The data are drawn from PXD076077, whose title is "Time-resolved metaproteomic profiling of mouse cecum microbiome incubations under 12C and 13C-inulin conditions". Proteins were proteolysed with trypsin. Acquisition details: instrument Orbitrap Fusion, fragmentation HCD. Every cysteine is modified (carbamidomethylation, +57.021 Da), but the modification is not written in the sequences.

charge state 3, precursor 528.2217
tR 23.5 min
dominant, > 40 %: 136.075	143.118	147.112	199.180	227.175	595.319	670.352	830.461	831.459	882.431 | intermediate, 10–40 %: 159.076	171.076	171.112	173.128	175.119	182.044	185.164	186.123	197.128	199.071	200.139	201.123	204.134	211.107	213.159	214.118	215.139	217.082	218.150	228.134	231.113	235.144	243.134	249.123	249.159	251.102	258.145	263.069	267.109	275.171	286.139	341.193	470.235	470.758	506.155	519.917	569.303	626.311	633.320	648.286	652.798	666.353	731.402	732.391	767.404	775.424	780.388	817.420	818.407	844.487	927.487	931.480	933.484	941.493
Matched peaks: 147.11: y1, 186.12: y2-H2O, 199.07: b2-CH4SO, 204.13: y2, 263.07: b2, 341.19: y3, 470.24: y4, 506.16: b4, 569.30: y5, 670.35: y6, 817.42: y7
Interpretation: DM[Oxidation]QDMEFTVEHGK - 98%
Formula: C65H99N17O25S2
Bond coverage: 9 of 12
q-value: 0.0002
Order not shown by the fragments: D1-M2, Q3-D4, M5-E6